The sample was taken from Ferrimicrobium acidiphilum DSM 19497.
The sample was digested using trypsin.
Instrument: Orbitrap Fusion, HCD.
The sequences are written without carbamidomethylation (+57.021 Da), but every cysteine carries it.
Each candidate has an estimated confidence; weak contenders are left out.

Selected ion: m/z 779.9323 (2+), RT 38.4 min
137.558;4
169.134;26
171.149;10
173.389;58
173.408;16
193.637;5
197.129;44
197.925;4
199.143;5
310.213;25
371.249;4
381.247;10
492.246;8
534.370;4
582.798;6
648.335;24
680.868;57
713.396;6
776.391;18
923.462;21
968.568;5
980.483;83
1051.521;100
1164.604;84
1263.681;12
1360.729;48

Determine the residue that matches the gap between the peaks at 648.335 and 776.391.
Spacing 128.056 -> glutamine (Q), residue mass 128.059.

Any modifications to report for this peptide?
No, there is none to report.

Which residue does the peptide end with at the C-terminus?
Arginine, R.

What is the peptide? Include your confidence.
VVPVIAGFQGVSTER
Confidence: 0.99

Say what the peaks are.
ion	m/z
int(VP-CO)	169.13
a2	171.15
int(VP)	197.13
b2	199.14
int(PVI)	310.21
y4	492.25
y6	648.34
y13^2+	680.87
y7	776.39
y8	923.46
b10	968.57
y9	980.48
y10	1051.52
y11	1164.60
y12	1263.68
y13	1360.73

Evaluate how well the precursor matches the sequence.
The mass error is -0.9 ppm, as the calculated m/z is 779.9330.